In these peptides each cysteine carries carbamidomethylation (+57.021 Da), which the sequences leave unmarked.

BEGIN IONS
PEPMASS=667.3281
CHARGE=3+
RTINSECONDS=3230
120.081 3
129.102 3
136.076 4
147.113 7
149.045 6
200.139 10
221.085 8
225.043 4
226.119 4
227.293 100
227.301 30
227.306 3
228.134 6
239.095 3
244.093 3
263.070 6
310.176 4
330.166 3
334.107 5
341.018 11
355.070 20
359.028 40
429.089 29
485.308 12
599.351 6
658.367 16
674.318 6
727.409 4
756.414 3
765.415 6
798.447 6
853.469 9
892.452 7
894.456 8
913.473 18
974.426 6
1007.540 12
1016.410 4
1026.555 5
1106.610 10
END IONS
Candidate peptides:
1. DM(+15.99)ALNIGNEIDAQNPQIK (prob. 99%)
Modified residues: oxidation on M2 | Chemical formula: C83H138N24O31S | Calculated monoisotopic mass: 1998.9681 Da | Cleavages seen: 10 of 17 | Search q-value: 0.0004 | Protein: Synaptosomal-associated protein 23 (SNAP23, O00161) | Protein positions: 168-185 | Neutral mass: 1998.962 Da
Annotation: 913.473 [y8], 485.308 [y4], 147.113 [y1], 798.447 [y7], 674.318 [b6], 974.426 [b9], 263.070 [b2], 599.351 [y5], 334.107 [b3], 1026.555 [y9], 727.409 [y6], 129.102 [y1-H2O]

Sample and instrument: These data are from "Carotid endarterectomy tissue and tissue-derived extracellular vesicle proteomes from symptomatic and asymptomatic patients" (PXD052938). organism=Homo sapiens. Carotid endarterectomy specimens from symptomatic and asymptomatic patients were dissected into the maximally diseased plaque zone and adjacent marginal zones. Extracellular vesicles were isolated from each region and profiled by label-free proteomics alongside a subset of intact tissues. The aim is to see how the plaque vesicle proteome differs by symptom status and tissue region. Proteins were digested with trypsin. Data were collected with HCD fragmentation on Orbitrap Exploris 480.